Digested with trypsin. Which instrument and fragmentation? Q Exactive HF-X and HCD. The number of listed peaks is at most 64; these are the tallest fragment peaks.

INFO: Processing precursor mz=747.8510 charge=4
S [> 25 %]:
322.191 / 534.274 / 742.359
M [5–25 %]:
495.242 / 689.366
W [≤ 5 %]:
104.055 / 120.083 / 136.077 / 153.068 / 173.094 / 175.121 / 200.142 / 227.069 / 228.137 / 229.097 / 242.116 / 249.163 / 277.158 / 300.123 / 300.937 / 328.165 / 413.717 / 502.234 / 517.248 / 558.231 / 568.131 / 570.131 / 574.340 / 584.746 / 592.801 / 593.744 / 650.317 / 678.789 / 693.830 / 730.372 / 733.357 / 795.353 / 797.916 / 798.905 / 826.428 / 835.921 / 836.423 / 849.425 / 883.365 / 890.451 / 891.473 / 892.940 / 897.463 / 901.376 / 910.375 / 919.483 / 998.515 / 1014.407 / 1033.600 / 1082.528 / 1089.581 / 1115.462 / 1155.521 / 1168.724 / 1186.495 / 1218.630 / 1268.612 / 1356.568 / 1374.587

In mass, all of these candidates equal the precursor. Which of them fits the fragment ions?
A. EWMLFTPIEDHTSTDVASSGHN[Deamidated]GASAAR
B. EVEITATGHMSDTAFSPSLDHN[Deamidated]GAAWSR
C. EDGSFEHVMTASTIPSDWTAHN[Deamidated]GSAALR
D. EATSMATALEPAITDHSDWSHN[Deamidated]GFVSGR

EDGSFEHVMTASTIPSDWTAHN[Deamidated]GSAALR (C).

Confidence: 0.99
Interpreted peaks: {"Imm-M": 104.055, "Imm-F": 120.083, "y1": 175.121, "b2-H2O": 227.069, "internal PSD": 300.123, "y8²⁺": 413.717, "y14³⁺": 495.242, "b10-H2O²⁺": 558.231, "y6": 574.340, "y11²⁺": 592.801, "y12²⁺": 650.317, "y7": 689.366, "y13²⁺": 693.830, "y14-H2O²⁺": 733.357, "y14²⁺": 742.359, "y15²⁺": 798.905, "y8": 826.428, "y16²⁺": 849.425, "b8-H2O": 883.365, "y17²⁺": 892.940, "y9": 897.463, "b8": 901.376, "y10": 998.515, "b9-H2O": 1014.407, "b10-H2O": 1115.462, "b11-H2O": 1186.495, "b13-H2O": 1374.587}